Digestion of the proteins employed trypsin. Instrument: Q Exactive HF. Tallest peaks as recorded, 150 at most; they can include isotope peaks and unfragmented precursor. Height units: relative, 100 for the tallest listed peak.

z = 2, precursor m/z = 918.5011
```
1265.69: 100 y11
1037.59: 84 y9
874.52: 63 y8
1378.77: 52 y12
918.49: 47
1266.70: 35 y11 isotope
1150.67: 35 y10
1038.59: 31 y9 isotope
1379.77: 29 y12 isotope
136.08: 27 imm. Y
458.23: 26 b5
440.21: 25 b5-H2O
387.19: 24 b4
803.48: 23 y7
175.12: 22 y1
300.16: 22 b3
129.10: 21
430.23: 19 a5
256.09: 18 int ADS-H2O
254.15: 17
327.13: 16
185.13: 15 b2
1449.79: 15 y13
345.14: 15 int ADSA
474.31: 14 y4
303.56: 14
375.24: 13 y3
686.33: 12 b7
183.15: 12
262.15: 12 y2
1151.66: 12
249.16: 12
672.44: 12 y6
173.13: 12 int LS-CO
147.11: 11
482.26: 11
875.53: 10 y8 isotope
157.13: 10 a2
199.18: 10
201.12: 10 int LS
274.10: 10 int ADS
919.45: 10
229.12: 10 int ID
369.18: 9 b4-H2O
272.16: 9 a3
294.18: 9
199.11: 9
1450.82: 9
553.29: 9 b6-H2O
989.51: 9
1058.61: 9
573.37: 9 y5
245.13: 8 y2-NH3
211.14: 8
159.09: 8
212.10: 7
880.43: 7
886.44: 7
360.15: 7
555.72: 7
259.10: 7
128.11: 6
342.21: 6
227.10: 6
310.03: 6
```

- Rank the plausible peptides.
  LADSAIDLYAMVVVLSR 99%

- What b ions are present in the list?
  b2, b3, b4, b5 and b7.

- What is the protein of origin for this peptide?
  Very long-chain specific acyl-CoA dehydrogenase, mitochondrial (ACADVL, P48818), residues 568 to 584.